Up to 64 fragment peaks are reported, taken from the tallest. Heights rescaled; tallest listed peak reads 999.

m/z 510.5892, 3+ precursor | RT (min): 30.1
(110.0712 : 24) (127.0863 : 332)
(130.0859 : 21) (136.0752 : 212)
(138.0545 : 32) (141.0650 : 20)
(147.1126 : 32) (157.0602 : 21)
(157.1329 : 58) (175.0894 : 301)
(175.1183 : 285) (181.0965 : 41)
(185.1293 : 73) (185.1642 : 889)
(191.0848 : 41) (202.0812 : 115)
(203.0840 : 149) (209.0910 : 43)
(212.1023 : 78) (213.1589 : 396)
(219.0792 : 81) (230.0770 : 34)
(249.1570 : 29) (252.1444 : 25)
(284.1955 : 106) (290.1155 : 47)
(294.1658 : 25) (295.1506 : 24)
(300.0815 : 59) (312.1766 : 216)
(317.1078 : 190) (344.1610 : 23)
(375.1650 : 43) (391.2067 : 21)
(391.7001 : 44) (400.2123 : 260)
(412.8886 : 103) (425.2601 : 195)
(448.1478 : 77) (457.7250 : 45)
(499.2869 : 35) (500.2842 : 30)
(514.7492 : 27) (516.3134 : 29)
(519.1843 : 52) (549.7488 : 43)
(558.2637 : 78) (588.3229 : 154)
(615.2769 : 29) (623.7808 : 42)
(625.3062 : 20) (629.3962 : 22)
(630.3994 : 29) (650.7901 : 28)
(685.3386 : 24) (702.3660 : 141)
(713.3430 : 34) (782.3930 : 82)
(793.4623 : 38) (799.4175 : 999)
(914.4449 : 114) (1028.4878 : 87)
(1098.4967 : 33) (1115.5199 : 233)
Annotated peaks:
- y1+ +R, 175.1183
- y2+ +H, 312.1766
- y3+ +L, 425.2601
- y4+ +Y, 588.3229
- y5+ +N, 702.3660
- y6+ +P, 799.4175
- y6++, 400.2123
- y7+ +D, 914.4449
- y7++, 457.7250
- y8+ +N, 1028.4878
- y8++, 514.7492
- y9+ +S, 1115.5199
- y9++, 558.2637
- y10++ +M, 623.7808
- b2+ +VL, 213.1589
- b3+ +A, 284.1955
- y2-H2O+, 294.1658
- y2-NH3+, 295.1506
- y5-NH3+, 685.3386
- y6-NH3+, 782.3930
- y6-NH3++, 391.7001
- y9-NH3+, 1098.4967
- y9-NH3++, 549.7488
- y11-NH3++, 650.7901
- a2+, 185.1642
- LA-CO internal, 157.1329
- AM-CO internal, 175.0894
- LA internal, 185.1293
- MS-CO internal, 191.0848
- SN internal, 202.0812
- AM internal, 203.0840
- PN internal, 212.1023
- MS internal, 219.0792
- ND internal, 230.0770
- AMS internal, 290.1155
- SND internal, 317.1078
- PNY internal, 375.1650
- MSND internal, 448.1478
- PNYLH internal, 625.3062
- imm(H), 110.0712
- imm(Y), 136.0752
Candidates:
#1 VLAMSNDPNYLHR	99%
Modifications: none; Elemental formula: C66H104N20O20S; Error: +0.1 ppm; Backbone bonds with an ion: 11 of 12; Precursor neutral mass: 1528.746 Da; Order not shown by the fragments: V1-L2

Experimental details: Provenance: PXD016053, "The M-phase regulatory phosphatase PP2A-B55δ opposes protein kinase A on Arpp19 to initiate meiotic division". The sample was taken from Xenopus laevis. Enzymatic digestion was performed using trypsin. Which instrument? Q Exactive Plus.